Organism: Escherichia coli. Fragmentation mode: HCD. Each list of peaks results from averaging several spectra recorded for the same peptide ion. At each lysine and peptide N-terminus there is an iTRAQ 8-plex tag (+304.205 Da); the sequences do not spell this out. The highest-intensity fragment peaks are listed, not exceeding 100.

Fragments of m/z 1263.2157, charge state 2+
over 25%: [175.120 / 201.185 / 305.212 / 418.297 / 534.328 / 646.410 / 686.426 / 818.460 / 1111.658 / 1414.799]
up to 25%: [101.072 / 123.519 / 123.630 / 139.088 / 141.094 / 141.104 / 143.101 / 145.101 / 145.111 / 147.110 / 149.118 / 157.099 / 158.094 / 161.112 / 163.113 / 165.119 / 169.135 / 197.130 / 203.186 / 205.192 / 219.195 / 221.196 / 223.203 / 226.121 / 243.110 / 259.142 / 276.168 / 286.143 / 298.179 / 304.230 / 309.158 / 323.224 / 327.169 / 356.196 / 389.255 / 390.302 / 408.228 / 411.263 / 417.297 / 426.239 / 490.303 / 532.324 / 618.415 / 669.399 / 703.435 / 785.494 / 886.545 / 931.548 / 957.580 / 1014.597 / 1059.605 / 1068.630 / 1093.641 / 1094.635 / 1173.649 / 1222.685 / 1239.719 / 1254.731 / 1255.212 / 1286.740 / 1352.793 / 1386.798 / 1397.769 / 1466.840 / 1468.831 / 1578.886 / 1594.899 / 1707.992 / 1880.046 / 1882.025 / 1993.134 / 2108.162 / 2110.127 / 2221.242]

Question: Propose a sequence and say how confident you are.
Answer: IDIGDLQNLQPGATVPVTLTR
Assignment confidence: near certain

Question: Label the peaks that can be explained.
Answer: 101.072 Imm-Q | 158.094 y1-NH3 | 169.135 internal VP-CO | 175.120 y1 | 197.130 internal VP | 226.121 internal QP | 243.110 internal QN | 259.142 y2-NH3 | 276.168 y2 | 286.143 internal DIG | 298.179 internal TVP | 305.212 intact tag | 327.169 internal PGAT | 356.196 internal LQN | 389.255 y3 | 390.302 a1 | 411.263 internal PVTL | 418.297 b1 | 426.239 internal PGATV | 490.303 y4 | 618.415 a3 | 646.410 b3 | 669.399 y6-NH3 | 686.426 y6 | 703.435 b4 | 785.494 y7 | 818.460 b5 | 886.545 y8 | 931.548 b6 | 957.580 y9 | 1014.597 y10 | 1059.605 b7 | 1093.641 y11-H2O | 1094.635 y11-NH3 | 1111.658 y11 | 1173.649 b8 | 1222.685 y12-NH3 | 1239.719 y12 | 1254.731 p-NH3^2+ | 1255.212 p-NH3^2+ isotope | 1286.740 b9 | 1352.793 y13 | 1386.798 a10 | 1397.769 b10-NH3 | 1414.799 b10 | 1466.840 y14 | 1594.899 y15 | 1707.992 y16 | 1880.046 y18 | 1993.134 y19 | 2108.162 y20

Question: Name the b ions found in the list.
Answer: b1, b3, b4, b5, b6, b7, b8, b9 and b10.